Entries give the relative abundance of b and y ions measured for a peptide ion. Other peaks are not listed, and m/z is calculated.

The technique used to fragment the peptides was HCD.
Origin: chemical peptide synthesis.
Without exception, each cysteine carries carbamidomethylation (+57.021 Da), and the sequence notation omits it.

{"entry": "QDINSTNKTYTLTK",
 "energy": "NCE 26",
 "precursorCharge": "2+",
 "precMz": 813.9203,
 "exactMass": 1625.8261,
 "peak_list": [[147.11,10,"y1"],[244.09,31,"b2"],[248.16,44,"y2"],[357.18,23,"b3"],[361.24,17,"y3"],[462.29,20,"y4"],[471.22,8,"b4"],[635.84,10,"y11^2"],[659.30,7,"b6"],[692.38,100,"y12^2"],[726.40,17,"y6"],[740.87,15,"b13^2"],[749.89,24,"y13^2"],[968.54,18,"y8"],[1069.59,23,"y9"],[1156.62,31,"y10"],[1165.55,6,"b10"],[1270.66,41,"y11"],[1379.68,7,"b12"]]}

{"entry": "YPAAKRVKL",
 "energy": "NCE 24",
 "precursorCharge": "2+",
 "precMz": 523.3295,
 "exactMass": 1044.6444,
 "peak_list": [[260.20,5,"y2"],[261.12,14,"b2"],[332.16,7,"b3"],[393.27,21,"y7^2"],[403.20,5,"b4"],[441.80,100,"y8^2"],[457.78,68,"b8^2"],[531.29,4,"b5"],[643.46,9,"y5"],[714.50,13,"y6"],[785.54,35,"y7"],[882.59,6,"y8"]]}

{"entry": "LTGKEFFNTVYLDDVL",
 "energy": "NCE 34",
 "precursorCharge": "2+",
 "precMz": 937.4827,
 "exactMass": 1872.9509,
 "peak_list": [[132.10,21,"y1"],[215.14,55,"b2"],[231.17,92,"y2"],[400.26,23,"b4"],[461.22,14,"y4"],[469.24,11,"b8^2"],[519.77,64,"b9^2"],[529.30,57,"b5"],[569.30,16,"b10^2"],[574.31,11,"y5"],[650.83,9,"b11^2"],[676.37,72,"b6"],[737.37,13,"y6"],[823.43,66,"b7"],[937.49,64,"y8"],[1038.53,83,"b9"],[1137.59,100,"b10"],[1300.66,40,"b11"],[1643.80,21,"b14"]]}

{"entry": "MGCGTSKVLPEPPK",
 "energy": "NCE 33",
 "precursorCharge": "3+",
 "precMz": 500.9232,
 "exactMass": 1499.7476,
 "peak_list": [[147.11,6,"y1"],[189.07,9,"b2"],[244.17,18,"y2"],[284.16,11,"y5^2"],[341.22,100,"y3"],[349.10,4,"b3"],[390.24,4,"y7^2"],[411.19,1,"b8^2"],[470.26,6,"y4"],[497.80,7,"y9^2"],[516.25,1,"b10^2"],[548.32,2,"y10^2"],[567.31,27,"y5"],[576.83,31,"y11^2"],[594.20,1,"b6"],[656.85,17,"y12^2"],[680.40,10,"y6"],[685.36,33,"y13^2"],[722.30,4,"b7"],[779.47,26,"y7"],[821.36,9,"b8"],[907.56,15,"y8"],[934.45,2,"b9"],[994.59,6,"y9"],[1095.64,2,"y10"],[1152.66,2,"y11"]]}

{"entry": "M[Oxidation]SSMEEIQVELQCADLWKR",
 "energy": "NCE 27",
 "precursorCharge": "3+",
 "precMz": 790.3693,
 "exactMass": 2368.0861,
 "peak_list": [[175.12,46,"y1"],[235.07,85,"b2"],[322.11,19,"b3"],[453.15,12,"b4"],[474.74,10,"y7^2"],[489.29,15,"y3"],[538.77,12,"y8^2"],[602.38,27,"y4"],[659.83,20,"y10^2"],[709.37,41,"y11^2"],[711.23,10,"b6"],[717.40,25,"y5"],[773.40,64,"y12^2"],[788.44,22,"y6"],[829.94,61,"y13^2"],[894.46,100,"y14^2"],[948.47,59,"y7"],[958.98,88,"y15^2"],[1024.50,68,"y16^2"],[1068.02,95,"y17^2"],[1076.53,46,"y8"],[1111.53,41,"y18^2"],[1189.61,31,"y9"],[1318.66,46,"y10"],[1417.73,22,"y11"],[1545.78,20,"y12"]]}

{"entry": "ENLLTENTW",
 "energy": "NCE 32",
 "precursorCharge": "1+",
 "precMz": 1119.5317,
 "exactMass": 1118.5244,
 "peak_list": [[205.10,7,"y1"],[244.09,67,"b2"],[306.14,15,"y2"],[357.18,100,"b3"],[420.19,5,"y3"],[470.26,14,"b4"],[571.31,13,"b5"],[650.28,4,"y5"],[700.35,7,"b6"],[915.44,3,"b8"]]}